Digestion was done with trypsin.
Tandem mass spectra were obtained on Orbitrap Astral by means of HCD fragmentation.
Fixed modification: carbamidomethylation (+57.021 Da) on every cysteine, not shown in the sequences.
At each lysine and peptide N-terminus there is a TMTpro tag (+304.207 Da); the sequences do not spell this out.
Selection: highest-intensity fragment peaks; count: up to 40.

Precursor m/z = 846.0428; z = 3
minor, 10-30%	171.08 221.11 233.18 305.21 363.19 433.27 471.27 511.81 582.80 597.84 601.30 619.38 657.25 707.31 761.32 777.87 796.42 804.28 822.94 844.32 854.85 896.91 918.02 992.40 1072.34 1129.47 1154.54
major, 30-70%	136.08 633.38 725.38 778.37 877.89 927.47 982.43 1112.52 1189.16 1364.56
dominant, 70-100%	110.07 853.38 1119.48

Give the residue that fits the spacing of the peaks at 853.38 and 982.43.
Difference 129.05, in line with glutamate (E) (residue mass 129.04).

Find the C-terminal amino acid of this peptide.
R, that is, arginine.

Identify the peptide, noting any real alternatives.
QYEAMASSNMHEAEEWYR (confident, 99%)

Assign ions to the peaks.
imm. H (110.07) | imm. Y (136.08) | whole tag (305.21) | b1+ (433.27) | b3+ (725.38) | b4+ (796.42) | y6+ (853.38) | b13++ (877.89) | b5+ (927.47) | y7+ (982.43) | y8+ (1119.48) | b8-H2O+ (1154.54) | y10+ (1364.56)

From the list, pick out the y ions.
y6, y7, y8 and y10.

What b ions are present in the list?
b1, b3, b4, b5 and b13.

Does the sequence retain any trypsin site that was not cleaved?
None.